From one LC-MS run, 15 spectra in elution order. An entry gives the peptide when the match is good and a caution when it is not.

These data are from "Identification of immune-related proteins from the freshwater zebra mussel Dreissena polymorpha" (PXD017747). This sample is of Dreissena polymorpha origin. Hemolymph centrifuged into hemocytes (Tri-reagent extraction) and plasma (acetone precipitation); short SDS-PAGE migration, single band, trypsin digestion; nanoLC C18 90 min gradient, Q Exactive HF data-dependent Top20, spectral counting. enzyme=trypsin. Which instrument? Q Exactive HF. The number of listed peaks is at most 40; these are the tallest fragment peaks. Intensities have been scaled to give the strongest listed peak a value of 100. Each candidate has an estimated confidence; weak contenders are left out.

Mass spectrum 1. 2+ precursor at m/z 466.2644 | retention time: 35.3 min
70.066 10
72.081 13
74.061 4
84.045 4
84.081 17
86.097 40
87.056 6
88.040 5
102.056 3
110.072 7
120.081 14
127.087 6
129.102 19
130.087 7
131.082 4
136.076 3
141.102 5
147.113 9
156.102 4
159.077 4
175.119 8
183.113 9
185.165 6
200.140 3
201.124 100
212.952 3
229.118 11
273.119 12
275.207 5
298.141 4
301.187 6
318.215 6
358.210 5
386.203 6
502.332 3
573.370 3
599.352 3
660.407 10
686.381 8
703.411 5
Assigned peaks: none
Candidate sequences: none found

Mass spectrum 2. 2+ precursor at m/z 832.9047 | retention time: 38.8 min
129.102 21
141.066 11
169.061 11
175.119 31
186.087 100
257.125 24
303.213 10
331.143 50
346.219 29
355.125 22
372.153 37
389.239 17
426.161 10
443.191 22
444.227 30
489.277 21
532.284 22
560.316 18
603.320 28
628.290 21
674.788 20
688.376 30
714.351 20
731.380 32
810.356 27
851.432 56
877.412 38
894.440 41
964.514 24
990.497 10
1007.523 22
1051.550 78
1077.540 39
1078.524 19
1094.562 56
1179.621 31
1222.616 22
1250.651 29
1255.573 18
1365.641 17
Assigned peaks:
b2-NH3	169.06
y1	175.12
b2	186.09
b3	257.13
y2	346.22
b4-NH3	355.13
b4	372.15
b5-NH3	426.16
b5	443.19
y4	532.28
y5	603.32
y6-NH3	714.35
y6	731.38
y7-NH3	877.41
y7	894.44
y8-NH3	990.50
y8	1007.52
y9-NH3	1077.54
y9	1094.56
y10	1222.62
Candidate sequences: {"ANADAQSLYQAGEK[+43.0058]R": "85%"}
PTMs: carbamylation on K14
Bond coverage: 12 of 14
Order not fixed by the main ion series: A1-N2, G12-E13

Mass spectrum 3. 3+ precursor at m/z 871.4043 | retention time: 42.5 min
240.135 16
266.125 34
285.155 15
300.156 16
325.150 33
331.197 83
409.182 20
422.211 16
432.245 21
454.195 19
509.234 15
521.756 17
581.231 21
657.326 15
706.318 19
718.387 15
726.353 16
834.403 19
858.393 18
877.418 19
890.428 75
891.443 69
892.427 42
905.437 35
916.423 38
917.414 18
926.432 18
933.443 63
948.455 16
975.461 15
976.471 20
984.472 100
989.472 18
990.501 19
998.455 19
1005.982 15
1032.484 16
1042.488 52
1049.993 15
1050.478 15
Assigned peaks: none
Candidate sequences: not identified

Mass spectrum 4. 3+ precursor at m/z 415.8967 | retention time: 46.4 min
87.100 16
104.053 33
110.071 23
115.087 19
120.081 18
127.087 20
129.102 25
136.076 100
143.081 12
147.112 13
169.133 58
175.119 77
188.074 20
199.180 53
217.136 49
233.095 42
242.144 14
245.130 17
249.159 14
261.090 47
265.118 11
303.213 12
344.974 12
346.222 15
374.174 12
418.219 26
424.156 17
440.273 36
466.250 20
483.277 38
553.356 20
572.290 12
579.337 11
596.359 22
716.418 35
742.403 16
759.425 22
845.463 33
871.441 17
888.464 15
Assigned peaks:
M immonium	104.05
H immonium	110.07
Y immonium	136.08
y1	175.12
a2	199.18
int LM-CO	217.14
int ME-CO	233.10
y3++	242.14
int LM	245.13
int ME	261.09
y2	346.22
int LME	374.17
int MEY	424.16
y3-NH3	466.25
y3	483.28
y4-NH3	579.34
y4	596.36
y5-NH3	742.40
y5	759.43
y6-NH3	871.44
y6	888.46
Candidate sequences: {"ILMEYIHK[+43.0058]R": "90%"}
PTMs: carbamylation on K8
Bond coverage: 6 of 8
Order not fixed by the main ion series: I1-M3

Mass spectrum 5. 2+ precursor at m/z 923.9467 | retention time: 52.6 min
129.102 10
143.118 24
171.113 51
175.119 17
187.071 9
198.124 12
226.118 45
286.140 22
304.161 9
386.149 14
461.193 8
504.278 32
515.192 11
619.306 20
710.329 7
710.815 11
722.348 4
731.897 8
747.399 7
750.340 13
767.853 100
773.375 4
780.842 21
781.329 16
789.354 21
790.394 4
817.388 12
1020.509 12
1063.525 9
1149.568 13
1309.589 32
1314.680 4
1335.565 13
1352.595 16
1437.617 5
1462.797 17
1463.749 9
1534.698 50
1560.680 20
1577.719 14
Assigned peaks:
y1	175.12
int PQ-CO	198.12
int PQ	226.12
y2	304.16
int PQC[+57.0215]	386.15
y4	504.28
int PQC[+57.0215]E	515.19
y5	619.31
y11-NH3++	710.82
y6	747.40
y12++	767.85
y13++	817.39
y8	1020.51
y10	1309.59
y12	1534.70
Candidate sequences: {"[+43.0058]-AVVPQC[+57.0215]EC[+57.0215]LKDTVER": "40%", "AVVPQC[+57.0215]EC[+57.0215]LK[+43.0058]DTVER": "20%"}

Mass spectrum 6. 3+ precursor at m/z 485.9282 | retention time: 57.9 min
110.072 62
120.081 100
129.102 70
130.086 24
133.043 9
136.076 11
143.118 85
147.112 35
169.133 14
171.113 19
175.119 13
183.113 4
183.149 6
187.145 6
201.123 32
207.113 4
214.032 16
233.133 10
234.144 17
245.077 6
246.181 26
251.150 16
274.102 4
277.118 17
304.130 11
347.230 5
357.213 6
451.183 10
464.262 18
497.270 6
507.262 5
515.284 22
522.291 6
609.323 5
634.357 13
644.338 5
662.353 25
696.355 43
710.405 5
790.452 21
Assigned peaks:
H immonium	110.07
y1-H2O	129.10
y1-NH3	130.09
C(cam) immonium	133.04
a2	143.12
y1	147.11
b2	171.11
y2	234.14
y3	347.23
y8++	464.26
y4	507.26
y7	790.45
Candidate sequences: {"AVEDIHGLIC[+57.0215]LSK with an M+1 precursor": "99%"}
PTMs: carbamidomethylation on C10
Bond coverage: 7 of 12
Order not fixed by the main ion series: A1-V2, E3-I5, G7-I9

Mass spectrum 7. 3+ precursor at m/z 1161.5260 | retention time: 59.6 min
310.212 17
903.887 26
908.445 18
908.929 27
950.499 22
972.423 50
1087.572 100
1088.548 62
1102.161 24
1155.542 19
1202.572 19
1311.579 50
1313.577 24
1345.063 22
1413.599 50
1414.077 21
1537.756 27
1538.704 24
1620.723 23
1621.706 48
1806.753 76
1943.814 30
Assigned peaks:
b3-H2O	310.21
y13++	903.89
b8	908.45
y7	950.50
y14++	972.42
y8	1087.57
y9	1202.57
b11	1311.58
b13	1537.76
y12	1620.72
y13	1806.75
y14	1943.81
Candidate sequences: {"LITAQEHDC[+57.0215]QDIIHWC[+57.0215]EEDHEQYIIER with an M+2 precursor": "85%", "LITAQEHDC[+57.0215]Q[+0.9840]DIIHWC[+57.0215]EEDHEQYIIER with an M+1 precursor": "5%"}
PTMs: carbamidomethylation on C9 and carbamidomethylation on C16
Bond coverage: 8 of 26
Order not fixed by the main ion series: L1-D8, C9-D11, C16-E18, E21-R27

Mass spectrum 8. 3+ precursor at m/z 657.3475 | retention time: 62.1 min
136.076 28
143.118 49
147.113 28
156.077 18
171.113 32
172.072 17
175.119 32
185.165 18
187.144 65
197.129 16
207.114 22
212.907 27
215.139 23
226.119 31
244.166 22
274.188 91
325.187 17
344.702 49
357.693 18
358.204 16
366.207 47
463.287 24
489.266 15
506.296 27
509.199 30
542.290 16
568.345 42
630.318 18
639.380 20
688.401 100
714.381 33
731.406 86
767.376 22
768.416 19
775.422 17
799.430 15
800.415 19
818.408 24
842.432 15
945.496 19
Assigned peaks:
a2	143.12
y1	147.11
b2	171.11
y6-NH3++	357.69
y6++	366.21
y4-NH3	489.27
y4	506.30
y6-NH3	714.38
y6	731.41
b15-NH3++	818.41
y7-H2O	842.43
b9-H2O	945.50
Candidate sequences: {"GLKLTFDTSFEPQTSK[+43.0058]K": "30%", "GLKLTFDTSFEPQTSKK[+43.0058]": "5%"}

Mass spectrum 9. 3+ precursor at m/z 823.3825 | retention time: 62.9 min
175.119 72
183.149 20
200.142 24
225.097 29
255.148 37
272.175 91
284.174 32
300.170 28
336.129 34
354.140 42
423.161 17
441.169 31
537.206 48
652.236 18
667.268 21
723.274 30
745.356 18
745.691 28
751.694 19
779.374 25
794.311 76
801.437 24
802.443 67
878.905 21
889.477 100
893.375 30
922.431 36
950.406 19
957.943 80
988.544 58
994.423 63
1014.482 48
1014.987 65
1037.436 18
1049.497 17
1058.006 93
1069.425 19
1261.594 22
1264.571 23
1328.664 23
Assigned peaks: none
Candidate sequences: not identified

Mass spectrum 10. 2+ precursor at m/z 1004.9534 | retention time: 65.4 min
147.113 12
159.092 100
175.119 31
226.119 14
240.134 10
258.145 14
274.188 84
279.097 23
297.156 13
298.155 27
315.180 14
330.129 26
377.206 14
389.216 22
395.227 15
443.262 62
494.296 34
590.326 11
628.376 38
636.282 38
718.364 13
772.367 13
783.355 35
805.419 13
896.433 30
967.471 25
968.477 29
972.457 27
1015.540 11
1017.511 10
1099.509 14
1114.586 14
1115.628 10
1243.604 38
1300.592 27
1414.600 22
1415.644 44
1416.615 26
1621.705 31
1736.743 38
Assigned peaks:
y1	147.11
W immonium	159.09
y2-H2O	258.15
b2	279.10
y3	377.21
int ALFG	389.22
y6	636.28
y7	783.36
y8	896.43
y9	967.47
y9 M+1	968.48
y13	1414.60
Candidate sequences: {"YDWKDSNMALFGSDTEK with an M+2 precursor": "99%"}
PTMs: none
Bond coverage: 8 of 16
Order not fixed by the main ion series: Y1-D2, W3-K4, D5-M8, G12-D14, T15-E16

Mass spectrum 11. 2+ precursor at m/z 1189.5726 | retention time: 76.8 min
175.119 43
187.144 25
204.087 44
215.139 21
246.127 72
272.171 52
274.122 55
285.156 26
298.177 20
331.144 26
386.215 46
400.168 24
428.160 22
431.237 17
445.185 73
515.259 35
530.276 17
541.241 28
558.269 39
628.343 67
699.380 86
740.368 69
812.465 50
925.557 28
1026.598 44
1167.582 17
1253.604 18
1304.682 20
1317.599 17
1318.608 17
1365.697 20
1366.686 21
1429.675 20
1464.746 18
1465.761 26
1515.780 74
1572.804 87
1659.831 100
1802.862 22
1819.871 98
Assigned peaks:
y1	175.12
int TL-CO	187.14
int TL	215.14
a2	246.13
y2	272.17
b2	274.12
int LGN	285.16
b3	331.14
y3	386.22
b4-NH3	428.16
b4	445.19
y4	515.26
a5	530.28
b5-NH3	541.24
b5	558.27
y5	628.34
y6	699.38
y7	812.47
y8	925.56
y9	1026.60
y11	1304.68
y13	1515.78
y14	1572.80
y15	1659.83
y16-NH3	1802.86
y16	1819.87
Candidate sequences: {"C[+57.0215]LGNIC[+57.0215]SGPNDYTLLALENPR with an M+1 precursor": "99%"}
PTMs: carbamidomethylation on C1 and carbamidomethylation on C6
Bond coverage: 17 of 20
Order not fixed by the main ion series: C1-L2, P9-N10, D11-Y12

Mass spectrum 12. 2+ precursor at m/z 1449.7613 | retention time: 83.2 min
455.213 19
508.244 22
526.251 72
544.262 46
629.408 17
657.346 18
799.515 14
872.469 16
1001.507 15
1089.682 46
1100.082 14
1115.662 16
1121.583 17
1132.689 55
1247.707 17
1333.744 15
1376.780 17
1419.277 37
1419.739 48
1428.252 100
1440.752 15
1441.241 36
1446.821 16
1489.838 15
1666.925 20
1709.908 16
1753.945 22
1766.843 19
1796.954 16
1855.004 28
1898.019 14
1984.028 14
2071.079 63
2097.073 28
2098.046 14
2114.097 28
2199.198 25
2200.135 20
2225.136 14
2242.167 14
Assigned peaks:
b4-H2O	455.21
b5-H2O	526.25
b5	544.26
y5	629.41
b6	657.35
y7	799.52
b8	872.47
b9	1001.51
y10-NH3	1115.66
y20++	1121.58
y10	1132.69
y11	1247.71
y12	1376.78
p-H2O++	1440.75
p-NH3++	1441.24
y13	1489.84
y15	1709.91
b16	1766.84
y16	1796.95
y17	1898.02
y19-NH3	2097.07
y19	2114.10
y20-NH3	2225.14
y20	2242.17
Candidate sequences: {"EIETAIKSETSGYLEDGYLAVVK[+43.0058]LAR": "85%"}
PTMs: carbamylation on K23
Bond coverage: 13 of 25
Order not fixed by the main ion series: E1-A5, G12-Y13, G17-L19, A20-V21, V22-R26

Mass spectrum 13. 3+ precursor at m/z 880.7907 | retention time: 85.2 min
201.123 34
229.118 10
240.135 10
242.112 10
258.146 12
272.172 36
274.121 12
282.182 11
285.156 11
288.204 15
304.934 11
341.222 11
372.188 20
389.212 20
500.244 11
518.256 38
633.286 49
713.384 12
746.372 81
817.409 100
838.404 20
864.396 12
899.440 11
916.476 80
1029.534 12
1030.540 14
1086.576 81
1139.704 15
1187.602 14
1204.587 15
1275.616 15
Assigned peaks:
b2	201.12
int VE	229.12
y2-NH3	258.15
b3-H2O	282.18
int VNA	285.16
int GIVA	341.22
y3-NH3	372.19
y3	389.21
y4-H2O	500.24
y4	518.26
y5	633.29
b7	713.38
y6	746.37
y7	817.41
y8-NH3	899.44
y8	916.48
y10	1086.58
b12-H2O	1204.59
b13-H2O	1275.62
Candidate sequences: {"ISVNAVESYTGTAFLGIVAIDENQK with an M+1 precursor": "90%"}
PTMs: none
Bond coverage: 9 of 24
Order not fixed by the main ion series: I1-S2, V3-E7, S8-L15, G16-I17, N23-K25

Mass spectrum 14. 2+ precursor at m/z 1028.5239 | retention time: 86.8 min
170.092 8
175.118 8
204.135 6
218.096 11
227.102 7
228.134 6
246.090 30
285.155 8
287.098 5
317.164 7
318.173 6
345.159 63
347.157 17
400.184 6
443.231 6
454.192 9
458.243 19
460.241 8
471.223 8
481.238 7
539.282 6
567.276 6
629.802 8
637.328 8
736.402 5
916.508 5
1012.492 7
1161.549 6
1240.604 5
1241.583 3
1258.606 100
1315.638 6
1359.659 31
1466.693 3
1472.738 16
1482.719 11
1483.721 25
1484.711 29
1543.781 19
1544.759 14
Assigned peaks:
y1	175.12
int NGL	285.16
int DNG	287.10
b4	400.18
b6-NH3	567.28
y10++	629.80
y9	1161.55
y10-H2O	1240.60
y10-NH3	1241.58
y10	1258.61
y11	1359.66
y12	1472.74
y13	1543.78
Candidate sequences: {"LDNGLALTPPMGWLSWER": "90%"}
PTMs: none
Bond coverage: 7 of 17
Order not fixed by the main ion series: L1-G4, P10-E17

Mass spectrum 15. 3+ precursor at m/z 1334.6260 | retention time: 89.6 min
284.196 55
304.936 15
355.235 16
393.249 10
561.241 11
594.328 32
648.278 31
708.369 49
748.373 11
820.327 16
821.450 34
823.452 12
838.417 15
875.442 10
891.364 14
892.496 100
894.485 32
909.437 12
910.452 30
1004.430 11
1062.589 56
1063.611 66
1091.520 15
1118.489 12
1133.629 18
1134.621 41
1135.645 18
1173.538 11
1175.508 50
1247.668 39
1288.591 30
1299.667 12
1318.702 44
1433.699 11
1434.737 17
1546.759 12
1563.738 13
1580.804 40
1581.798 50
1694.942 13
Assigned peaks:
y4	561.24
y5	648.28
y7	820.33
y8	891.36
y9	1004.43
y10	1118.49
y11	1175.51
y12	1288.59
Candidate sequences: {"SAAPYLITYLSSNNPLM[+15.9949]QDQC[+57.0215]AWALGNLAGDSPEC[+57.0215]R with an M+2 precursor": "50%", "SAAPYLITYLSSNNPLMQDQC[+57.0215]AW[+15.9949]ALGNLAGDSPEC[+57.0215]R with an M+2 precursor": "5%"}